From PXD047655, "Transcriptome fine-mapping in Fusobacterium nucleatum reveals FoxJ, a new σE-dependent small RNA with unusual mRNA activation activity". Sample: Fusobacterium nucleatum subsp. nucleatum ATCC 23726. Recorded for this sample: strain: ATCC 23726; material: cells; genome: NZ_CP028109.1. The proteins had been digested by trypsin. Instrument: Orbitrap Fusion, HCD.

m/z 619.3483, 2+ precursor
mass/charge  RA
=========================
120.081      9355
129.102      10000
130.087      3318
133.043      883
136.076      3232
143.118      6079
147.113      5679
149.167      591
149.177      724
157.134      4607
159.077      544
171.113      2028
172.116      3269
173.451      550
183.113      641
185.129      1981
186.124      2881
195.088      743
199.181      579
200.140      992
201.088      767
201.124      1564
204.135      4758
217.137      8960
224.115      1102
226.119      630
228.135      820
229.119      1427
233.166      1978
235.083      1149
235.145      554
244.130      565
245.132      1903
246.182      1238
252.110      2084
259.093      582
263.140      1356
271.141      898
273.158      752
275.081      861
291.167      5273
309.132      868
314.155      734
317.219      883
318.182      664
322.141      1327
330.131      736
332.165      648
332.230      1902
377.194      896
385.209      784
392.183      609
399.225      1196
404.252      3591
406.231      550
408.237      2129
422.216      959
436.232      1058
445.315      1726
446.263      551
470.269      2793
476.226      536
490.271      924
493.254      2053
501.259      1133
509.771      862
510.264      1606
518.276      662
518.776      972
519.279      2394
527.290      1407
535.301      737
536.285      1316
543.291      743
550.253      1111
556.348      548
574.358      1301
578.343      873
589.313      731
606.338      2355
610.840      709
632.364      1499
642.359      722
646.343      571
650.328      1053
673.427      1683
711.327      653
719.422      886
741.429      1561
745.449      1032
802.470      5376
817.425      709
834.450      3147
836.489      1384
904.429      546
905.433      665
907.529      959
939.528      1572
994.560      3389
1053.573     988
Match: AINHGLIDLSGK (confident, 99%)
Molecular formula: C54H92N16O17
Precursor error: -0.5 ppm
Measured neutral mass: 1236.682 Da
Stretches of unproven order: A1-I2
Peaks accounted for: 147.113 y1 | 204.135 y2 | 291.167 y3 | 404.252 y4 | 519.279 y5 | 632.364 y6 | 745.449 y7 | 802.470 y8 | 939.528 y9 | 470.269 y9 2+ | 1053.573 y10 | 527.290 y10 2+ | 185.129 b2 | 436.232 b4 | 493.254 b5 | 606.338 b6 | 719.422 b7 | 834.450 b8 | 129.102 y1-H2O | 130.087 y1-NH3 | 186.124 y2-H2O | 273.158 y3-H2O | 518.776 y10-NH3 2+ | 476.226 b5-NH3 | 589.313 b6-NH3 | 817.425 b8-NH3 | 157.134 a2 | 408.237 a4 | 578.343 a6 | 610.840 p-NH3 2+ | 309.132 int. NHG | 399.225 int. GLID | 422.216 int. INHG
Probable second peptide in the scan: LGVDIVVHSATK (2+), giving 171.113 b2 | 385.209 b4 | 406.231 y4 | 543.291 y5 | 642.359 y6 | 741.429 y7